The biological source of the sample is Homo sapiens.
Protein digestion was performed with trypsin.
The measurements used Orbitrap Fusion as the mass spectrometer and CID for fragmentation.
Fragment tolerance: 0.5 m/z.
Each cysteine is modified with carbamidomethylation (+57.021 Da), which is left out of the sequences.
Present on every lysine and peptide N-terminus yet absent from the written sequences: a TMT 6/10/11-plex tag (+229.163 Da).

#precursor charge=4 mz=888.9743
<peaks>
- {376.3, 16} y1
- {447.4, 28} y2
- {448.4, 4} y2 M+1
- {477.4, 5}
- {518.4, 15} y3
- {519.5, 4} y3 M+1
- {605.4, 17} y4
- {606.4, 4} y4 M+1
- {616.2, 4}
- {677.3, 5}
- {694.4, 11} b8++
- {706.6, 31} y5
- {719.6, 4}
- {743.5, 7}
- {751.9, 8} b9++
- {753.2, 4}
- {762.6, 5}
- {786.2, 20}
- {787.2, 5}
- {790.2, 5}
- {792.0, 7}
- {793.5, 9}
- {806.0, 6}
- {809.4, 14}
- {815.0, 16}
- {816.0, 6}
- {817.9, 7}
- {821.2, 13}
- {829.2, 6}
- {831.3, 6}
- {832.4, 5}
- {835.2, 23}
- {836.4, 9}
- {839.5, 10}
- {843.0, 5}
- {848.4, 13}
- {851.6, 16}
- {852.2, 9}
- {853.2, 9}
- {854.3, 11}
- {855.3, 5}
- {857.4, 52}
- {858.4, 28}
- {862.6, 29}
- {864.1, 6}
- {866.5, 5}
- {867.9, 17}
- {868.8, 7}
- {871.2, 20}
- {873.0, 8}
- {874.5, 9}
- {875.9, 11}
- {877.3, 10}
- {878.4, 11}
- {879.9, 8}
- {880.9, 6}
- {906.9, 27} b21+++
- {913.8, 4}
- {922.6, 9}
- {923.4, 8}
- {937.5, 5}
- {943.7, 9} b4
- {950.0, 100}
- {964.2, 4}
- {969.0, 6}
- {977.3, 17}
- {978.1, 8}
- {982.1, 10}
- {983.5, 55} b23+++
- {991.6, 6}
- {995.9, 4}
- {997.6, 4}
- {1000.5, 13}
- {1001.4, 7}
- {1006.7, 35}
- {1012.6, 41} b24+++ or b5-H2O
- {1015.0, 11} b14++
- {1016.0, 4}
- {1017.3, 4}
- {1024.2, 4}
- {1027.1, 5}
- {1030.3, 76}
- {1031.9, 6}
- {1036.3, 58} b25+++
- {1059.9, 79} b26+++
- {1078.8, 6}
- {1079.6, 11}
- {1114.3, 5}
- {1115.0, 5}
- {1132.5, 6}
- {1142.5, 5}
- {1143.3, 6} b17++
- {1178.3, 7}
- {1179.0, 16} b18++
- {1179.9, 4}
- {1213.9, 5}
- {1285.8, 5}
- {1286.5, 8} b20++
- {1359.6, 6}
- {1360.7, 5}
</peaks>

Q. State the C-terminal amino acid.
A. It is lysine (K).

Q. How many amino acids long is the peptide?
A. 27 residues long.

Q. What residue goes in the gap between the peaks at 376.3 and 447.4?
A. gap=71.1; residue=alanine (A); residue mass=71.0

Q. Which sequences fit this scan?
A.
1) DQKLSELDDRADALQAGASQFETSAAK, 99%

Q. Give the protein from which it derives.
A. Vesicle-associated membrane protein 2 (VAMP2, P63027), residues 57 to 83 (not unique: other genes encoding it, 1).

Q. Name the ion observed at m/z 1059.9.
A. Identity of m/z 1059.9: b26+++ - the first 26 residues (DQKLSELDDRADALQAGASQFETSAA), charge 3+.